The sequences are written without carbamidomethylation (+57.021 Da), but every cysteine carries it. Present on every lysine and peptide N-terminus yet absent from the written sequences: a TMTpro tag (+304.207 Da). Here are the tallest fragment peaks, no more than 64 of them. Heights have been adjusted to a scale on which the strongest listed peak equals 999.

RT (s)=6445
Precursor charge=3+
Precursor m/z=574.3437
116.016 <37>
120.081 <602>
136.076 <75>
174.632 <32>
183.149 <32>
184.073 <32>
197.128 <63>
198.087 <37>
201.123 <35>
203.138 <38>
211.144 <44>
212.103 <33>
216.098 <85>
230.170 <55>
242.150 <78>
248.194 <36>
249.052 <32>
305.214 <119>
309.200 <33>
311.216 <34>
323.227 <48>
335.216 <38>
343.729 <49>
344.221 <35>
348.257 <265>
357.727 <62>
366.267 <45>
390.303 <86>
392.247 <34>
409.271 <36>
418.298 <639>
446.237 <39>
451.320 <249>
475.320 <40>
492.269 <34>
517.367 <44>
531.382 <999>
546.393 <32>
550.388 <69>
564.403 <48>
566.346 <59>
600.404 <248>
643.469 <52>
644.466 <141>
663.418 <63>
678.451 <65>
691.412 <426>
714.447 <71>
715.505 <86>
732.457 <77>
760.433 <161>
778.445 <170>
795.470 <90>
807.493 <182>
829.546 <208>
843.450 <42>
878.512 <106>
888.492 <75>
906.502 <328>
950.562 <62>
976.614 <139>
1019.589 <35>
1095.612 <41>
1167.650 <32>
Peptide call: ILLANFLAQTEAL - 99%
Error: -0.2 ppm; Share of listed intensity explained: 42%; Cleavages seen: 7 of 12; Protein's organism: Rattus norvegicus; Neutral mass: 1720.009 Da; Cleavage: one end was not made by the enzyme; Residues whose order the peaks leave open: L7-E11, A12-L13
Annotation: 120.081 -> Imm-F | 203.138 -> y2 | 305.214 -> cleaved tag | 390.303 -> a1 | 418.298 -> b1 | 446.237 -> int. LANF | 531.382 -> b2 | 644.466 -> b3 | 715.505 -> b4 | 829.546 -> b5 | 976.614 -> b6

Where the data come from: Sample source (organism): Rattus norvegicus. Sample conditions: material: hippocampus; time: young adult (8 weeks old at start); tmt mix: ethanol gavage and water gavage rats; fraction: 23. The sample was digested using trypsin. Instrument: Q Exactive HF.